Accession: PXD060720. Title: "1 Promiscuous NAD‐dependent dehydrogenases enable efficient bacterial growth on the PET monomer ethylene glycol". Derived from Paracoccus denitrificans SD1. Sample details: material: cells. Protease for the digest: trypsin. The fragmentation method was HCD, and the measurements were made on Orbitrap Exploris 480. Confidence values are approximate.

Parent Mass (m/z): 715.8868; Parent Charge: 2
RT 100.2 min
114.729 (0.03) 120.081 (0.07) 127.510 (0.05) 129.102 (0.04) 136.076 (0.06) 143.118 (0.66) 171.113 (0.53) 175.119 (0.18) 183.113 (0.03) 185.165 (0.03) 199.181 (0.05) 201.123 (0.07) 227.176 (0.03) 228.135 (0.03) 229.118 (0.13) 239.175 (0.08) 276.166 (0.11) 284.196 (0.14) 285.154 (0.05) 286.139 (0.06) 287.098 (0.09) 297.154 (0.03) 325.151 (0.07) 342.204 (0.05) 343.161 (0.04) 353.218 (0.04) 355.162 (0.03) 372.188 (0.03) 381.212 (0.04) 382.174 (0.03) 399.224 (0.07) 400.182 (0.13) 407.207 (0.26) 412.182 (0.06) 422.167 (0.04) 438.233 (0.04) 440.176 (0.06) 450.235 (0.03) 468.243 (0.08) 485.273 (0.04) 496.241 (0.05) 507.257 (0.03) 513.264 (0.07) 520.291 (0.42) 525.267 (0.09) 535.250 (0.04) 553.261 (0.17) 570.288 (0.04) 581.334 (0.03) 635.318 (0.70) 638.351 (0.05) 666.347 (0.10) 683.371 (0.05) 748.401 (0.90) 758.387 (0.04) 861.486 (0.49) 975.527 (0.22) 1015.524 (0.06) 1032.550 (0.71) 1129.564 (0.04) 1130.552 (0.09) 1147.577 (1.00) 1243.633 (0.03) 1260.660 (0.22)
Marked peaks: {"175.119": "y1 +R", "276.166": "y2 +T", "407.207": "y3 +M", "520.291": "y4 +I", "635.318": "y5 +D", "748.401": "y6 +I", "861.486": "y7 +L", "975.527": "y8 +N", "1032.550": "y9 +G", "1147.577": "y10 +D", "1260.660": "y11 +L", "171.113": "b2 +GL", "284.196": "b3 +L", "399.224": "b4 +D", "570.288": "b6 +GN", "683.371": "b7 +L", "1015.524": "y9-NH3", "1129.564": "y10-H2O", "1130.552": "y10-NH3", "1243.633": "y11-NH3", "381.212": "b4-H2O", "438.233": "b5-H2O", "553.261": "b6-NH3", "666.347": "b7-NH3", "143.118": "a2", "199.181": "internal-LL-CO", "201.123": "internal-LD-CO", "227.176": "internal-LL", "228.135": "internal-NL", "229.118": "internal-LD", "285.154": "internal-GNL", "286.139": "internal-LDG", "287.098": "internal-DGN", "342.204": "internal-LLD", "400.182": "internal-LDGN"}
Putative peptide: GLLDGNLIDIMTR 99%
Modifications: none
Chemical formula: C61H107N17O20S
Calculated monoisotopic mass: 1429.7599 Da
Mass error: -0.6 ppm
Matched intensity: 85%
Backbone bonds with an ion: 11 of 12
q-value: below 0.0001
Protein: Glutamate synthase [NADPH] large chain (Pden_0488, A1AZA6)
Position in protein: 715-727
Measured neutral mass: 1429.759 Da
Residues the ladder does not order: G1-L2